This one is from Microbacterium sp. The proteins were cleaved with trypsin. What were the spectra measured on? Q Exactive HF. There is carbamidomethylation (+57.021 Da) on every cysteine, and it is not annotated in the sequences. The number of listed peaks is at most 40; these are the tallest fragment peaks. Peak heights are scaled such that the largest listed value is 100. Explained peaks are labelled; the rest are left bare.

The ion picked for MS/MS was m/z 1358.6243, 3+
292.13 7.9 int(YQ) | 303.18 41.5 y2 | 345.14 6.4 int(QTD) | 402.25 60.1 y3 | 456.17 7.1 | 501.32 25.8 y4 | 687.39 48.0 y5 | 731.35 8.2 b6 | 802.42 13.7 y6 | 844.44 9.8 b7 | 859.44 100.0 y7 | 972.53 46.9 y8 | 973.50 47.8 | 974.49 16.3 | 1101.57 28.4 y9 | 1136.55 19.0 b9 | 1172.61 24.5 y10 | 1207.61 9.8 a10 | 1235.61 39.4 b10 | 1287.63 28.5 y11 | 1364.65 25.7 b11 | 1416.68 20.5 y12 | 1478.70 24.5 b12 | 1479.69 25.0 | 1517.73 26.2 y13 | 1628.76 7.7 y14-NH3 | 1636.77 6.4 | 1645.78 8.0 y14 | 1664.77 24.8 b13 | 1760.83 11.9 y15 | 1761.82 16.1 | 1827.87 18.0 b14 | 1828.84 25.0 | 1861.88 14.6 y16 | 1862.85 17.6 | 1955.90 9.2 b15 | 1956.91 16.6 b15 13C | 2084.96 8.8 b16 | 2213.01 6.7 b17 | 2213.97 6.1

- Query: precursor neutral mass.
  Result 4072.851 Da; calc: (m/z − 1.00728) × 3.

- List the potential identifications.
  * CLSVDRIEYVENWYQEQTDQTEDAEIGDWVVQR: 99%

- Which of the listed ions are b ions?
  b6, b7, b9, b10, b11, b12, b13, b14, b15, b16 and b17.

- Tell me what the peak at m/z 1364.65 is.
  m/z 1364.65 is assigned as b11, that is, the first 11 residues (CLSVDRIEYVE), charge 1+.

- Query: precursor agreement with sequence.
  theoretical_mz=1358.6201; error=+3.1 ppm.

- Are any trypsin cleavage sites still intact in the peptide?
  Cleavage was missed after R6, for a total of 1.